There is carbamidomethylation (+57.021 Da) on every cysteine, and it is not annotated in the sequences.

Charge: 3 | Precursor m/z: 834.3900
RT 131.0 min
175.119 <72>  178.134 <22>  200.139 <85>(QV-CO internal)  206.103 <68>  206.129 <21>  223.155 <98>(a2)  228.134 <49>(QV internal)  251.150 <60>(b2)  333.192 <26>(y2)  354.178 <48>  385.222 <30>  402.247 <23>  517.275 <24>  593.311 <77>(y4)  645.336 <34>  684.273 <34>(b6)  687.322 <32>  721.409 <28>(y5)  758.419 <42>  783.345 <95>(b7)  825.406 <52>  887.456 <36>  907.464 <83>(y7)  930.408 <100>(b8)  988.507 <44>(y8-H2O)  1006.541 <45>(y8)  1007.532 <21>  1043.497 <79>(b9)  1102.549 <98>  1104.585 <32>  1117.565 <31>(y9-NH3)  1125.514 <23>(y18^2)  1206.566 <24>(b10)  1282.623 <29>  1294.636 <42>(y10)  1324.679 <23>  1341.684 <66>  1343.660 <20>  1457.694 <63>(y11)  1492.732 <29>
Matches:
- HISEGCVFIYCQVGEKPYWK via the M+1 peak (90%)
Taxon: Homo sapiens; Residues the ladder does not order: H1-I2, S3-C6, C11-Q12, G14-E15, P17-Y18, W19-K20

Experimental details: The sample was prepared from Homo sapiens. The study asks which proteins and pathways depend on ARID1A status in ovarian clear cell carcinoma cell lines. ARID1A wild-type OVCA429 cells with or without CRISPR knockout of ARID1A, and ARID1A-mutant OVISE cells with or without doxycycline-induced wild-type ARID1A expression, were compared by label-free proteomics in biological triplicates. The sample: strain: OVISE; material: cultured cells; genotype: ARID1A mutant with tet-inducible wild-type ARID1A; treatment: vehicle (DMSO); time: 96 h; medium: RPMI 1640 with 10% fetal calf serum. Proteolysis was carried out with trypsin. Ion dissociation was performed by HCD.